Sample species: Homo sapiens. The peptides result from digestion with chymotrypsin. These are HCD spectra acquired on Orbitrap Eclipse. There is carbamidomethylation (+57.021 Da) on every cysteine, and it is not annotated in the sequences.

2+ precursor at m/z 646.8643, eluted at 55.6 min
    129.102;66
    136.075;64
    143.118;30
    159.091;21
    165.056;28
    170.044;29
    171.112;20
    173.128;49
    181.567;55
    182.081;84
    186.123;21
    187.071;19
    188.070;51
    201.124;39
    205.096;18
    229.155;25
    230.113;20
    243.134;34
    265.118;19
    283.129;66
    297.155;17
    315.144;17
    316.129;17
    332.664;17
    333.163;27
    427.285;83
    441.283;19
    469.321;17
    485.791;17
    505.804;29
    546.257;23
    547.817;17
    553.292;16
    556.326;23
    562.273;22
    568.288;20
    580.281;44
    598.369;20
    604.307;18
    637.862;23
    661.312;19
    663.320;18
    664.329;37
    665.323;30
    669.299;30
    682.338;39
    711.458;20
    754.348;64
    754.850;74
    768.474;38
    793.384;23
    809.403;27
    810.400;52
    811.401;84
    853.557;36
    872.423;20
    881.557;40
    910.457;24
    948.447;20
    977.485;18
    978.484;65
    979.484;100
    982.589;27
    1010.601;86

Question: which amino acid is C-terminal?
Y, that is, tyrosine.

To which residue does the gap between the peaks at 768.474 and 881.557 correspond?
For a gap of 113.083, the match is leucine or isoleucine (L/I), with residue mass 113.084.

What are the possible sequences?
  RLAKELGLETY, 0.99

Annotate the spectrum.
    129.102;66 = ?
    136.075;64 = Y immonium
    143.118;30 = ?
    159.091;21 = ?
    165.056;28 = ?
    170.044;29 = ?
    171.112;20 = ?
    173.128;49 = ?
    181.567;55 = ?
    182.081;84 = y(1)
    186.123;21 = ?
    187.071;19 = ?
    188.070;51 = ?
    201.124;39 = ?
    205.096;18 = ?
    229.155;25 = ?
    230.113;20 = ?
    243.134;34 = ?
    265.118;19 = y(2)-H2O
    283.129;66 = y(2)
    297.155;17 = ?
    315.144;17 = ?
    316.129;17 = ?
    332.664;17 = ?
    333.163;27 = ?
    427.285;83 = ?
    441.283;19 = b(8)++
    469.321;17 = b(4)
    485.791;17 = ?
    505.804;29 = b(9)++
    546.257;23 = ?
    547.817;17 = b(10)-NH3++
    553.292;16 = ?
    556.326;23 = b(10)++
    562.273;22 = ?
    568.288;20 = ?
    580.281;44 = ?
    598.369;20 = b(5)
    604.307;18 = ?
    637.862;23 = precursor-H2O++
    661.312;19 = ?
    663.320;18 = ?
    664.329;37 = ?
    665.323;30 = ?
    669.299;30 = ?
    682.338;39 = ?
    711.458;20 = b(6)
    754.348;64 = ?
    754.850;74 = ?
    768.474;38 = b(7)
    793.384;23 = ?
    809.403;27 = ?
    810.400;52 = ?
    811.401;84 = ?
    853.557;36 = a(8)
    872.423;20 = ?
    881.557;40 = b(8)
    910.457;24 = ?
    948.447;20 = ?
    977.485;18 = ?
    978.484;65 = ?
    979.484;100 = ?
    982.589;27 = ?
    1010.601;86 = b(9)

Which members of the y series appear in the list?
y1 and y2.

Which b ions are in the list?
b4, b5, b6, b7, b8, b9 and b10.

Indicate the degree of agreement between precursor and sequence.
+0.3 ppm, based on a calculated m/z of 646.8641.

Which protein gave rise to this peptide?
Amine oxidase [flavin-containing] B (MAOB, P27338), residues 70 to 80.